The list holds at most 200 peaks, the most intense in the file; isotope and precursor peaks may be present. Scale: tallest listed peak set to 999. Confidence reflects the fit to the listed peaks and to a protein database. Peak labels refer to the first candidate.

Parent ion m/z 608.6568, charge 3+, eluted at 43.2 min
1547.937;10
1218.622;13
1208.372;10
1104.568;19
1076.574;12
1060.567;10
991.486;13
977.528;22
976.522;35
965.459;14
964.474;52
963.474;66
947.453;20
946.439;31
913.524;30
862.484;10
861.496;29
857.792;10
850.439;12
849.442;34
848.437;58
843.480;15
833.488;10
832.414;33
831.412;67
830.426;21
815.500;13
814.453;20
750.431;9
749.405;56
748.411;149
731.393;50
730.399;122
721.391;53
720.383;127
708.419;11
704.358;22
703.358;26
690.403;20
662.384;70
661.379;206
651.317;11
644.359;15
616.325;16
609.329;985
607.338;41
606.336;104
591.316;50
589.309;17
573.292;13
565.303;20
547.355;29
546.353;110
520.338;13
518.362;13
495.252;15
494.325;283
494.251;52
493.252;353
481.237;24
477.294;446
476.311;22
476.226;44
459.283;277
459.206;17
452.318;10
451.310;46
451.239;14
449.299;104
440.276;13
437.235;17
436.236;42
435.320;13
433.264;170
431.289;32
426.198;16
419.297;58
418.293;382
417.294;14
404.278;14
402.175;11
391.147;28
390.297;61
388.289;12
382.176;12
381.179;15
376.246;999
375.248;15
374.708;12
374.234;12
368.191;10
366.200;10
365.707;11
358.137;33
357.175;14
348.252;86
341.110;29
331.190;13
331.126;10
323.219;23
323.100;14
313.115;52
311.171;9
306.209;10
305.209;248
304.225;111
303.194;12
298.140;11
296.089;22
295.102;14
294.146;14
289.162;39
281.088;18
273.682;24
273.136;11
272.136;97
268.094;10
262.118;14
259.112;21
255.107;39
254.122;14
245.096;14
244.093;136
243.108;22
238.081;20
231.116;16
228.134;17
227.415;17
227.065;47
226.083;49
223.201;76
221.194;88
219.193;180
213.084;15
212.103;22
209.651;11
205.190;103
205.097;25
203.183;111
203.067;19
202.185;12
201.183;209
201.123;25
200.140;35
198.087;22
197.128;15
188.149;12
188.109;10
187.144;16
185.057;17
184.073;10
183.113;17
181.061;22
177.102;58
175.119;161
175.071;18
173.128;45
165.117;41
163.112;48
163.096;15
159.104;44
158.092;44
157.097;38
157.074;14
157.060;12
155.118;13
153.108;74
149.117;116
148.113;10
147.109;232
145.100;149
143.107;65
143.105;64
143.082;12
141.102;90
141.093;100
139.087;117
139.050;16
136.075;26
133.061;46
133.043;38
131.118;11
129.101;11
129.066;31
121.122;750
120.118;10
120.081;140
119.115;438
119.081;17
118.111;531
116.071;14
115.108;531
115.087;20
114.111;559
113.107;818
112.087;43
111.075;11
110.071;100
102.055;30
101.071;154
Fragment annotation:
175.119,y1+
289.162,y2+
436.236,y3+
493.252,y4+
606.336,y5+
720.383,y6+
848.437,y7+
963.474,y8+
418.293,b1+
546.353,b2+
661.379,b3+
748.411,b4+
861.496,b5+
976.522,b6+
1104.568,b7+
1218.622,b8+
158.092,y1-NH3+
272.136,y2-NH3+
476.226,y4-NH3+
589.309,y5-NH3+
703.358,y6-NH3+
831.412,y7-NH3+
946.439,y8-NH3+
573.292,y10-H2O++
644.359,b3-NH3+
730.399,b4-H2O+
731.393,b4-NH3+
843.480,b5-H2O+
390.297,a1+
518.362,a2+
313.115,int. QDS-H2O
331.126,int. QDS
357.175,int. IDQ
358.137,int. DQN
101.071,imm Q
112.087,imm R-NH3
113.107,tag reporter
114.111,tag reporter
115.108,tag reporter
118.111,tag reporter
119.115,tag reporter
120.118,tag reporter
121.122,tag reporter
419.297,b1+ isotope
494.251,y4+ isotope
495.252,y4+ 2nd isotope
547.355,b2+ isotope
607.338,y5+ isotope
662.384,b3+ isotope
704.358,y6-NH3+ isotope
721.391,y6+ isotope
832.414,y7-NH3+ isotope
849.442,y7+ isotope
850.439,y7+ 2nd isotope
964.474,y8+ isotope
977.528,b6+ isotope
Call: [+304.2054]-IQDSIDQNIGFNR (0.99)
Calculated mass: 1822.9480 Da
Precursor error: +0.3 ppm
Bond coverage: 12 of 12
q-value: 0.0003
Neutral mass: 1822.949 Da
Residues the ladder does not order: none

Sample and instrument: The origin of the sample is Capra hircus. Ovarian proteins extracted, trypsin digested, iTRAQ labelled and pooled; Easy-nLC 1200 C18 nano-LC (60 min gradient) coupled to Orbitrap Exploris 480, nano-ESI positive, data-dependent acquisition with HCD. Sample conditions: strain: Anhui white goat; material: ovary; itraq mix: prepubertal and pubertal ovaries. Proteolysis: trypsin.